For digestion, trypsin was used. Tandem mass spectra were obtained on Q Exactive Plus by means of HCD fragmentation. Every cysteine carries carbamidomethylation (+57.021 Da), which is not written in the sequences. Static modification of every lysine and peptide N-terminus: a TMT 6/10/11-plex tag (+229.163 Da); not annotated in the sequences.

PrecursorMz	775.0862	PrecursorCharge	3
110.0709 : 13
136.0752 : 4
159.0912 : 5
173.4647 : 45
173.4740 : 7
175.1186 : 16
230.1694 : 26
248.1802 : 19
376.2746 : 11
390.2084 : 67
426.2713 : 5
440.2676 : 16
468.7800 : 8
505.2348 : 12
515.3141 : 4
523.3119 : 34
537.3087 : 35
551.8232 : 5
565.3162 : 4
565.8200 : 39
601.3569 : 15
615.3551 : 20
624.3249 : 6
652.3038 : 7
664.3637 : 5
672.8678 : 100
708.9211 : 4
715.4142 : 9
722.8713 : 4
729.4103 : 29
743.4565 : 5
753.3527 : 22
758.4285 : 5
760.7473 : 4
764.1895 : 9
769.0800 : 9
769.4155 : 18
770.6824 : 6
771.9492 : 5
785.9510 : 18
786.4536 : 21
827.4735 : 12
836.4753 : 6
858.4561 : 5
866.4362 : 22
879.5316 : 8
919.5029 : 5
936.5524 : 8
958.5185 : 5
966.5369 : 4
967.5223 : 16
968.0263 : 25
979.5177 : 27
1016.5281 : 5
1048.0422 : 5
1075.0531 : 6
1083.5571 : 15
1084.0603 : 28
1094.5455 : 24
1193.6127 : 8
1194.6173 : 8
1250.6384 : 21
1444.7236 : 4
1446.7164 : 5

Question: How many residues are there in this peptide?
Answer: 16 residues in total.

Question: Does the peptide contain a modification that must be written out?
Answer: Yep: deamidation on N13.

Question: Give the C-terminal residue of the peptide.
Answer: R (arginine).

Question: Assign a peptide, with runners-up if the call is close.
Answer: KYEGHGVDILTFN[+0.9840]QSR, probability 0.99

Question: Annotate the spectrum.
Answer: 175.1186 y1, 390.2084 y3, 505.2348 y4, 652.3038 y5, 753.3527 y6, 866.4362 y7, 979.5177 y8, 1094.5455 y9, 1193.6127 y10, 1250.6384 y11, 1444.7236 y13, 879.5316 b3, 440.2676 b3++, 936.5524 b4, 468.7800 b4++, 537.3087 b5++, 565.8200 b6++, 615.3551 b7++, 672.8678 b8++, 729.4103 b9++, 785.9510 b10++, 836.4753 b11++, 967.5223 b13++, 827.4735 b11-H2O++, 958.5185 b13-H2O++, 769.0800 precursor-H2O+++, 769.4155 precursor-NH3+++, 110.0709 imm H, 136.0752 imm Y, 230.1694 intact tag, 786.4536 b10++ 13C, 968.0263 b13++ 13C, 1194.6173 y10 13C

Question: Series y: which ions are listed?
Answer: y1, y3, y4, y5, y6, y7, y8, y9, y10, y11 and y13.

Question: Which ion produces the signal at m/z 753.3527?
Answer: The peak at m/z 753.3527 is assigned to y6, which represents the last 6 residues (TFNQSR), charge 1+.